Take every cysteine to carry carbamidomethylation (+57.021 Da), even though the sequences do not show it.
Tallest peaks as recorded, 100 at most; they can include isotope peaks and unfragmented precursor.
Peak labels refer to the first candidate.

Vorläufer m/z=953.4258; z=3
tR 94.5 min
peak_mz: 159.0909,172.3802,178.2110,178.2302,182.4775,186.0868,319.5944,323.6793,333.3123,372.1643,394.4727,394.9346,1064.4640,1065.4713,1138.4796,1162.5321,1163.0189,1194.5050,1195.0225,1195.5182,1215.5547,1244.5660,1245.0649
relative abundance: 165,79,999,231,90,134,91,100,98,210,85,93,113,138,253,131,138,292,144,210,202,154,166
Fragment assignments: 1194.5050: y19^2; 372.1643: b3; 1215.5547: y10; 159.0909: imm W; 186.0868: b2; 1064.4640: y17^2
ID: GQWVLM(ox)YFGFTHCPDICPDELEK
Estimated confidence: 0.60
Competing matches: something else (0.40)
Precursor neutral mass: 2857.256 Da

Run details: The specimen is from Homo sapiens. The sample was digested using trypsin. Instrument = Orbitrap Fusion Lumos; fragmentation = HCD.